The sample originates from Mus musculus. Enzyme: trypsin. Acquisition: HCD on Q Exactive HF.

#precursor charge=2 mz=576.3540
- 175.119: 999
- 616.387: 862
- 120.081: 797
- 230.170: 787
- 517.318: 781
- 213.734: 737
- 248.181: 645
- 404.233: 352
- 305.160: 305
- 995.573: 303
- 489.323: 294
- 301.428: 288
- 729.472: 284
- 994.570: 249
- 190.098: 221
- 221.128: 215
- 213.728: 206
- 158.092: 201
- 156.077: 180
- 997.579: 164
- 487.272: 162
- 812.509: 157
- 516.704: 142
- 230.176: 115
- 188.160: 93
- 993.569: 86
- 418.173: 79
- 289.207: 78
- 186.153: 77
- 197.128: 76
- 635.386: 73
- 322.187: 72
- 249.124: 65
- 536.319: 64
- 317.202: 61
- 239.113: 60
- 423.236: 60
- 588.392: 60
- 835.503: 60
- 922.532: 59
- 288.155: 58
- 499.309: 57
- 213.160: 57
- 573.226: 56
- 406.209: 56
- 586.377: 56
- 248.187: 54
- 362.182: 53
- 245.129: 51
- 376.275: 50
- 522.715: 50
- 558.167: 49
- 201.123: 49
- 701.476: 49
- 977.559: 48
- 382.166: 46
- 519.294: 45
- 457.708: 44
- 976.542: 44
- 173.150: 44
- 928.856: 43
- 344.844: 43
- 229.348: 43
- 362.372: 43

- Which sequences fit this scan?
  (tmt)-SSIVLTFR
Estimated confidence: 0.99

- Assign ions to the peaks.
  {"120.081": "imm F", "158.092": "y1-NH3", "175.119": "y1", "201.123": "int SI", "213.160": "int IV", "221.128": "int TF-CO", "230.170": "cleaved tag", "249.124": "int TF", "289.207": "a1", "305.160": "y2-NH3", "317.202": "b1", "322.187": "y2", "404.233": "b2", "406.209": "y3-NH3", "423.236": "y3", "489.323": "a3", "499.309": "b3-H2O", "517.318": "b3", "519.294": "y4-NH3", "536.319": "y4", "588.392": "a4", "616.387": "b4", "635.386": "y5", "701.476": "a5", "729.472": "b5", "812.509": "b6-H2O", "835.503": "y7"}

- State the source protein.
  Solute carrier family 25 member 44 (Slc25a44, Q8BGF9), residues 256 to 263.

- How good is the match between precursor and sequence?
  The expected m/z is 576.3529, making the error +1.9 ppm.